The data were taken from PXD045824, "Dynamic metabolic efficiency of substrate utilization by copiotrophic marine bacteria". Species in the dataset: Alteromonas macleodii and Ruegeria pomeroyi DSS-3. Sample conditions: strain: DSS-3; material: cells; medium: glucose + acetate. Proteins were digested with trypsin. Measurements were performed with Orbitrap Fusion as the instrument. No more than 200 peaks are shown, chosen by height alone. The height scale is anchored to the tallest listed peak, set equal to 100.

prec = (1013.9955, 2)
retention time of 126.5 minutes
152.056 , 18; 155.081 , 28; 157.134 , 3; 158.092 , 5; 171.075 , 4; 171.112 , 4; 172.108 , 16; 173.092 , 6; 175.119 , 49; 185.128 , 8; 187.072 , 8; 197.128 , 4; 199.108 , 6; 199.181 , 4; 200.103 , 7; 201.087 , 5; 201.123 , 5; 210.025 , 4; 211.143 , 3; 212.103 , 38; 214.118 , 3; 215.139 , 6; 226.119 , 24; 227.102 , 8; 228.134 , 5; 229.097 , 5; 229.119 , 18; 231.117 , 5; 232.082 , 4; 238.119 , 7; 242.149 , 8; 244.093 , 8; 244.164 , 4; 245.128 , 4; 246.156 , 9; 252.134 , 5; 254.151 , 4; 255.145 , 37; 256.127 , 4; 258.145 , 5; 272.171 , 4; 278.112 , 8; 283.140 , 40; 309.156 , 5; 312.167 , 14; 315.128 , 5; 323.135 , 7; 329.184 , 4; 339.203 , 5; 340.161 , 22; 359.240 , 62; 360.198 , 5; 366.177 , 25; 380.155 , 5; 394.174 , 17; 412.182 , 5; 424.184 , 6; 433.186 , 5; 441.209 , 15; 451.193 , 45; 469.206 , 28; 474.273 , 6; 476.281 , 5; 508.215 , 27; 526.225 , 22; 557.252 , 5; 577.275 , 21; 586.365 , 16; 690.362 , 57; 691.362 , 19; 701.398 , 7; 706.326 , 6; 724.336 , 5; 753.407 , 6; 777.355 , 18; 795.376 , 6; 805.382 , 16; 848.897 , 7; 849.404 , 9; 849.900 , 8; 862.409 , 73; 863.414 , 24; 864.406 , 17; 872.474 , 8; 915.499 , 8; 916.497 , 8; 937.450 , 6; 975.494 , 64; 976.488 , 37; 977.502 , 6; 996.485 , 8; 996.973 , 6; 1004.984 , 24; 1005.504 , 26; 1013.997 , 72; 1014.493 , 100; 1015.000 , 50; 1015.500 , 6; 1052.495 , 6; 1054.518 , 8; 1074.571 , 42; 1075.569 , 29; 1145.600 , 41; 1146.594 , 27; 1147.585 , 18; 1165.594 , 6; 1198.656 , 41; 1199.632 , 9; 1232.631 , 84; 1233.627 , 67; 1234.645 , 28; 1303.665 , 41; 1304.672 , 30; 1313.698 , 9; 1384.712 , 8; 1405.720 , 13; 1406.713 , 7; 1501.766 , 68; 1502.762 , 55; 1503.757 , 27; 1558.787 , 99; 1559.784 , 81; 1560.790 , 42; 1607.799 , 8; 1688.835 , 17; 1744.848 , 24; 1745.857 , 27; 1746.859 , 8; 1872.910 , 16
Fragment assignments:
| m/z | ion |
|---|---|
| 175.119 | y1+ |
| 246.156 | y2+ |
| 359.240 | y3+ |
| 474.273 | y4+ |
| 577.275 | y5+ |
| 690.362 | y6+ |
| 805.382 | y7+ |
| 862.409 | y8+ |
| 975.494 | y9+ |
| 1074.571 | y10+ |
| 1145.600 | y11+ |
| 1232.631 | y12+ |
| 1303.665 | y13+ |
| 1501.766 | y15+ |
| 1558.787 | y16+ |
| 1744.848 | y18+ |
| 1872.910 | y20+ |
| 155.081 | b2+ |
| 212.103 | b3+ |
| 283.140 | b4+ |
| 340.161 | b5+ |
| 469.206 | b6+ |
| 526.225 | b7+ |
| 724.336 | b9+ |
| 1052.495 | b13+ |
| 1165.594 | b14+ |
| 158.092 | y1-NH3+ |
| 864.406 | y18-NH3++ |
| 451.193 | b6-H2O+ |
| 508.215 | b7-H2O+ |
| 777.355 | b10-H2O+ |
| 255.145 | a4+ |
| 312.167 | a5+ |
| 441.209 | a6+ |
| 1004.984 | p-H2O++ |
| 1013.997 | p++ |
| 157.134 | internal-IA-CO |
| 171.112 | internal-AV |
| 173.092 | internal-TA |
| 185.128 | internal-IA |
| 187.072 | internal-GE |
| 199.108 | internal-PT |
| 201.123 | internal-DI-CO |
| 226.119 | internal-PGA |
| 229.119 | internal-DI |
| 238.119 | internal-GPT-H2O |
| 244.093 | internal-GEG |
| 256.127 | internal-GPT |
| 258.145 | internal-SAV |
| 315.128 | internal-GAGE |
| 329.184 | internal-ASAV |
| 412.182 | internal-PGAGE |
| 691.362 | y6+ isotope |
| 863.414 | y8+ isotope |
| 1014.493 | p++ isotope |
| 1015.000 | p++ 2nd isotope |
| 1015.500 | p++ 3rd isotope |
| 1075.569 | y10+ isotope |
| 1146.594 | y11+ isotope |
| 1233.627 | y12+ isotope |
| 1304.672 | y13+ isotope |
| 1502.762 | y15+ isotope |
| 1503.757 | y15+ 2nd isotope |
| 1559.784 | y16+ isotope |
| 1560.790 | y16+ 2nd isotope |
| 1745.857 | y18+ isotope |
| 1746.859 | y18+ 2nd isotope |
Peptide candidates: {"GPGAGEGPTASAVLGDICDIAR": "very strong, 99%"}
PTMs: none | Bond coverage: 19 of 21 | Source protein: Homoserine dehydrogenase (hom, Q5LSN3) | Position in protein: 300-321